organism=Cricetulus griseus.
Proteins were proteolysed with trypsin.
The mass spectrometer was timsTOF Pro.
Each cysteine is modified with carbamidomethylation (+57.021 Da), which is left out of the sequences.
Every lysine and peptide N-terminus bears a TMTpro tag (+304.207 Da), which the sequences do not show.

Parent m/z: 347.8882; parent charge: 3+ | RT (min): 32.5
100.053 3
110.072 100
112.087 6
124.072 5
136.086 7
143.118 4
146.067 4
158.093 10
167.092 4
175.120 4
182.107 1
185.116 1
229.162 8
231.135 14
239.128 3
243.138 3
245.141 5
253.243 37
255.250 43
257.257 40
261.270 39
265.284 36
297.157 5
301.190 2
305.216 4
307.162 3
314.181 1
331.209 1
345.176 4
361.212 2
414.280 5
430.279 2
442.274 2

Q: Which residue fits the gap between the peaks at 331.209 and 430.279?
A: The spacing comes out at 99.070. That corresponds to valine (V), residue mass 99.068.

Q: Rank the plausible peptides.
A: HAVVVGR
Chance of being right: 0.95

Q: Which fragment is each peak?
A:
110.072	immonium H
112.087	immonium R-NH3
158.093	y1-NH3
175.120	y1
305.216	whole tag
314.181	y3-NH3
331.209	y3
414.280	a1
430.279	y4
442.274	b1

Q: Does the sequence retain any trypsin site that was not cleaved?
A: No missed cleavages.

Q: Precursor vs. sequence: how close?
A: The calculated m/z comes out at 347.8878, for an error of +1.2 ppm.

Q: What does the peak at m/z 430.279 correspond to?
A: m/z 430.279 is due to y4, that is, the last 4 residues (VVGR), charge 1+.